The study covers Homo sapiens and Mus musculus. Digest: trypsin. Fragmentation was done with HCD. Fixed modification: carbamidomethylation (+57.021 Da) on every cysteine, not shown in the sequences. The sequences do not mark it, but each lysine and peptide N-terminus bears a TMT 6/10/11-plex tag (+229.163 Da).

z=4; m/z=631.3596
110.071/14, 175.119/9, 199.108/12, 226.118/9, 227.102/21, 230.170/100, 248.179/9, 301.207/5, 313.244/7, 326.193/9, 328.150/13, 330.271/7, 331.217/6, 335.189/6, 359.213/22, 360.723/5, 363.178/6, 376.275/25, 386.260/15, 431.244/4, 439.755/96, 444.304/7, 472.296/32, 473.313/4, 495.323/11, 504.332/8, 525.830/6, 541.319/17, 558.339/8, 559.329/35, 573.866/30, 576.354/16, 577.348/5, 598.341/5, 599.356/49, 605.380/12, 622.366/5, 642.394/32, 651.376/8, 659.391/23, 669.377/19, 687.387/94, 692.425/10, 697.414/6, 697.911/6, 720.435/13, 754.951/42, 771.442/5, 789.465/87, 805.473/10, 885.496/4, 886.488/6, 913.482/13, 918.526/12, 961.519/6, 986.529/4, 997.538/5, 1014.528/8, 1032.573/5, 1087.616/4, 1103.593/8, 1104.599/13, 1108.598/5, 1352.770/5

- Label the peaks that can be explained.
  m/z 376.275: y1 +K
m/z 504.332: y2 +Q
m/z 605.380: y3 +T
m/z 789.465: y5 +PS
m/z 573.866: y6(2+) +K
m/z 642.394: y7(2+) +H
m/z 754.951: y9(2+) +PQ
m/z 805.473: y10(2+) +T
m/z 918.526: y12(2+) +PE
m/z 359.213: b1 +E
m/z 472.296: b2 +I
m/z 559.329: b3 +S
m/z 687.387: b4 +Q
m/z 913.482: b6 +PE
m/z 1014.528: b7 +T
m/z 697.414: y8-H2O(2+)
m/z 697.911: y8-NH3(2+)
m/z 541.319: b3-H2O
m/z 669.377: b4-H2O
m/z 331.217: a1
m/z 444.304: a2
m/z 659.391: a4
m/z 986.529: a7
m/z 199.108: int. TP
m/z 226.118: int. QP
m/z 227.102: int. PE
m/z 328.150: int. PET
m/z 363.178: int. PQH
m/z 495.323: int. HK
m/z 720.435: int. PQHK
m/z 110.071: imm. H
m/z 230.170: intact tag

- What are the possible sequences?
  EISQPETPQHKPSTQK
Probability correct: 99%

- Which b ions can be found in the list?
  b1, b2, b3, b4, b6 and b7.

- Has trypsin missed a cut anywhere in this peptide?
  Missed cleavages: none.

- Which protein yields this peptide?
  DNA primase large subunit (Prim2, P33610, Mus musculus), residues 464 to 479.

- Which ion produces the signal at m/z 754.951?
  The ion y9(2+) accounts for m/z 754.951: the last 9 residues (PQHKPSTQK), charge 2+.